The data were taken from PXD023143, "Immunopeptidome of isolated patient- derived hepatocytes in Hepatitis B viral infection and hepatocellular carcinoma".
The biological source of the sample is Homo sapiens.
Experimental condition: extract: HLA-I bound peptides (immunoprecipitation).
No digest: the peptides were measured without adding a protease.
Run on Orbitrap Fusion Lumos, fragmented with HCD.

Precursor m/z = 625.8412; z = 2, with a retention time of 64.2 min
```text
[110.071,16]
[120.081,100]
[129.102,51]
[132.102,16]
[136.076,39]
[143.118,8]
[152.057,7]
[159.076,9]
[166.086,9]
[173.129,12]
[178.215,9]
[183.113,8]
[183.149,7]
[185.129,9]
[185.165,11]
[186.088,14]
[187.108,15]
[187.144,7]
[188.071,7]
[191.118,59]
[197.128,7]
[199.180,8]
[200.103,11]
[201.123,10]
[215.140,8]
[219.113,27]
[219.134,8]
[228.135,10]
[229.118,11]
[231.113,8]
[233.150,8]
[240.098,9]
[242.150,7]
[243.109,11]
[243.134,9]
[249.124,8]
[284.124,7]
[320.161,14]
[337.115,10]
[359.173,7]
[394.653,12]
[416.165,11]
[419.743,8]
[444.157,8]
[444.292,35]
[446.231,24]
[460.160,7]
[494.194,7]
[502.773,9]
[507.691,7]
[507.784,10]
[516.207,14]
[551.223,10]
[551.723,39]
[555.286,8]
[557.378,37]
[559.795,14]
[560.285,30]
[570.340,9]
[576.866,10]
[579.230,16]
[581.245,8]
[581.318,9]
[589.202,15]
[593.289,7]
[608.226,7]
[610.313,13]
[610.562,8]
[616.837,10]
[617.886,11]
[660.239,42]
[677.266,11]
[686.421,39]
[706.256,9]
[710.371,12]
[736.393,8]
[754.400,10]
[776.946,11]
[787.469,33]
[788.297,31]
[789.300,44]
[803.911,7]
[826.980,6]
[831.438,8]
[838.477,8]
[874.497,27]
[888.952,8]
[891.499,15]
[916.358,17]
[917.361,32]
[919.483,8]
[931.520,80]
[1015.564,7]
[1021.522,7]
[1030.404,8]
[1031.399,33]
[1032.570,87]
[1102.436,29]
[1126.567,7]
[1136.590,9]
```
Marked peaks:
mz,ion
132.102,y1 +I
444.292,y4 +GRV
557.378,y5 +I
686.421,y6 +E
787.469,y7 +T
874.497,y8 +S
931.520,y9 +G
1032.570,y10 +T
219.113,b2 +AF
320.161,b3 +T
507.784,y10-H2O²⁺
581.318,y11-H2O²⁺
359.173,b4-H2O
191.118,a2
616.837,precursor-H2O²⁺
120.081,imm. F
Rank 1: AFTGSTEIGRVI
Match confidence: confident
Molecular formula: C55H91N15O18; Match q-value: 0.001; Order taken from the database: A1-F2, G9-V11